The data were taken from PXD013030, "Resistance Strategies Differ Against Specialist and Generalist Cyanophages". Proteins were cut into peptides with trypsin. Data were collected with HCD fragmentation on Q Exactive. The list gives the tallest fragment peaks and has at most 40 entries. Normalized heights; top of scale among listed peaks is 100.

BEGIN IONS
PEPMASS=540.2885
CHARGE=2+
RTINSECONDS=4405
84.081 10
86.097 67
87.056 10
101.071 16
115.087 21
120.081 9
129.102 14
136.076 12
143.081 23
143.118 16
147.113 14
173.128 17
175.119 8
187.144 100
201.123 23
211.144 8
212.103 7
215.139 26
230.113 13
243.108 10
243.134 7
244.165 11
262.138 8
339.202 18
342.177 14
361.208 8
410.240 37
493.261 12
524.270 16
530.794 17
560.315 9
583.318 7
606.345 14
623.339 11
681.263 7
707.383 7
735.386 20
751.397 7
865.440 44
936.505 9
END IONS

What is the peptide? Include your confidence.
TLNQVYVDK - 99%

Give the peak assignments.
a2 at 187.14, Imm-L/I at 86.10, y7 at 865.44, b2 at 215.14, Imm-Q at 101.07, y4 at 524.27, y1-H2O at 129.10, int(NQV) at 342.18, y1 at 147.11, Imm-Y at 136.08, y5 at 623.34, int(NQ) at 243.11, Imm-K-NH3 at 84.08, Imm-N at 87.06, y2 at 262.14, y3 at 361.21, y6 at 751.40
Probably co-isolated: AASLEITSTGK (2+), giving b2 at 143.08, b3 at 230.11, y5 at 493.26, y6 at 606.35, y7 at 735.39